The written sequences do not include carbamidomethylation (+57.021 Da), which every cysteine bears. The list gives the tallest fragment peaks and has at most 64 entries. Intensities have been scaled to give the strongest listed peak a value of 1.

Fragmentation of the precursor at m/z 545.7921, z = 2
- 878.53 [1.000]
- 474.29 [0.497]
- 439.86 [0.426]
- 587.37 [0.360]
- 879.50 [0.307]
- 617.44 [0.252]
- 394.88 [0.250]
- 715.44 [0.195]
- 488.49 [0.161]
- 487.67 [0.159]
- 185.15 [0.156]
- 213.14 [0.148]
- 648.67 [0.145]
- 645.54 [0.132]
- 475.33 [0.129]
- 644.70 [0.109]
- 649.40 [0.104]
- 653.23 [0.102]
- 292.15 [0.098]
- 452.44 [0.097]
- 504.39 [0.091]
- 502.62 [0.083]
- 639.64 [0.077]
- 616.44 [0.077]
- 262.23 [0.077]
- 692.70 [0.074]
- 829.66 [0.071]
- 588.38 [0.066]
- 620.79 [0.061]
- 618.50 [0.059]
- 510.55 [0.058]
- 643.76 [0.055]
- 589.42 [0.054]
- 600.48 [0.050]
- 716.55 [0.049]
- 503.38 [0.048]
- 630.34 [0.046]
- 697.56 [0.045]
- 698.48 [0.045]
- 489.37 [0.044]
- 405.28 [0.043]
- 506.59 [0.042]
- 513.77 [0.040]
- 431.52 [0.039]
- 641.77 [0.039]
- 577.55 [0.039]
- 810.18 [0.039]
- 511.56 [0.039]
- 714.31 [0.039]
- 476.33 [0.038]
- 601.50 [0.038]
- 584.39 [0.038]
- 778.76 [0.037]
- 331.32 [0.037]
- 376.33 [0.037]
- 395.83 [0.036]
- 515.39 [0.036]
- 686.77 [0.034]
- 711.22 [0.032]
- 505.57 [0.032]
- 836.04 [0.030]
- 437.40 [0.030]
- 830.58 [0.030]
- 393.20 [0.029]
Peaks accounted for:
ion	m/z
y2 +DK	262.23
y4 +PD	474.29
y5 +L	587.37
y6 +Q	715.44
y7 +Y	878.53
y7++	439.86
b2 +LV	213.14
b3 +Y	376.33
b4 +Q	504.39
b5 +L	617.44
b7 +PD	829.66
b5-NH3	600.48
a2	185.15
y4 iso1	475.33
b4 iso1	505.57
y5 iso1	588.38
b5 iso1	618.50
y6 iso1	716.55
b7 iso1	830.58
y7 iso1	879.50
First choice: LVYQLPDDK (prob. 99%)
Molecular formula: C50H79N11O16
Error: -0.9 ppm
Protein's organism: Mesomycoplasma hyopneumoniae
Order not shown by the fragments: L1-V2, P6-D7, D8-K9

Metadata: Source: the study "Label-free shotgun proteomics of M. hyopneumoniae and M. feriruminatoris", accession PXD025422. Organisms in this study: Mesomycoplasma hyopneumoniae 232 and Mycoplasma feriruminatoris. The sample: strain: 232; material: cells; medium: Hayflick medium without glucose with 0.5% sodium pyruvate; time: 48 h growth. The protease here was trypsin. MS2 spectra: CID, acquired on LTQ Orbitrap Velos. Fragments were measured at unit resolution, so match them within 0.5 m/z.